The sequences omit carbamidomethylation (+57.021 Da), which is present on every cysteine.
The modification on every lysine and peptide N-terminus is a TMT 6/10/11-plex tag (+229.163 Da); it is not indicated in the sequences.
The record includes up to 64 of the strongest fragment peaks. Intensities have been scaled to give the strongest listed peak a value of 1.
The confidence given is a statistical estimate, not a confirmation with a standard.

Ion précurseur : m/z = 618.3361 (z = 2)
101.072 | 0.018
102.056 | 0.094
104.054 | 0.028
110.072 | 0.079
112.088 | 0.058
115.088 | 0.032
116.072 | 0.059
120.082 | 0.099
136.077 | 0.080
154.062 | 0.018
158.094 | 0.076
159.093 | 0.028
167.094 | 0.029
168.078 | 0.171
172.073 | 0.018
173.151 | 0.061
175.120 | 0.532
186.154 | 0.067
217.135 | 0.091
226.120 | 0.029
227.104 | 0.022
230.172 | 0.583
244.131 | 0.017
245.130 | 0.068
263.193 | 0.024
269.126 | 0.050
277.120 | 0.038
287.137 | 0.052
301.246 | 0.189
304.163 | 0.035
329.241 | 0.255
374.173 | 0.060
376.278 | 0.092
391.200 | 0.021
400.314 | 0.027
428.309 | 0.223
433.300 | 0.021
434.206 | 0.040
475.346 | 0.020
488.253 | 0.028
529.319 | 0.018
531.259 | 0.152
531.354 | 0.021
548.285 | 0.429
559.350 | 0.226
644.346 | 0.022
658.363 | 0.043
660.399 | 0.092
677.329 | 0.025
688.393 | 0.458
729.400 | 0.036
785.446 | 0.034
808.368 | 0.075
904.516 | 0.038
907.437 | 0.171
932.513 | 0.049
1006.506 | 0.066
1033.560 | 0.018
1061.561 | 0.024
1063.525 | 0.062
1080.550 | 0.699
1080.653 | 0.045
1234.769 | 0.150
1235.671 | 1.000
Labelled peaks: y1 +R at 175.120 | y2 +E at 304.163 | y4 +PF at 548.285 | y5 +E at 677.329 | y6 +M at 808.368 | y7 +V at 907.437 | b1 +V at 329.241 | b2 +V at 428.309 | b3 +M at 559.350 | b4 +E at 688.393 | b5 +P at 785.446 | b6 +F at 932.513 | b7 +E at 1061.561 | y1-NH3 at 158.094 | y2-NH3 at 287.137 | y3-NH3 at 434.206 | y4-NH3 at 531.259 | a1 at 301.246 | a2 at 400.314 | a3 at 531.354 | a4 at 660.399 | a6 at 904.516 | a7 at 1033.560 | parent at 1235.671 | internal-PF-CO at 217.135 | internal-EP at 227.104 | internal-PF at 245.130 | internal-FE at 277.120 | internal-EPF at 374.173 | imm(E) at 102.056 | imm(M) at 104.054 | imm(R-NH3) at 112.088 | imm(F) at 120.082 | tag ion at 230.172
Putative IDs:
1) VVMEPFER (99%)
Molecular formula: C53[13C]4H91N12[15N]O15S | Intensity explained: 72% | Bond coverage: 7 of 7 | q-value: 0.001 | Source protein: DNA-directed RNA polymerase subunit alpha (rpoA, Q0K645) | Residues: 23-30 | Species: Cupriavidus necator | Residues whose order the peaks leave open: none

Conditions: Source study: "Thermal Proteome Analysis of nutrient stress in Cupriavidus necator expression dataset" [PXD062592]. The sample was sourced from Cupriavidus necator H16. Recorded for this sample: strain: H16; material: cells. Protease for the digest: trypsin. Instrument: Q Exactive. The software merged each recognised isotope cluster into one peak at charge 1.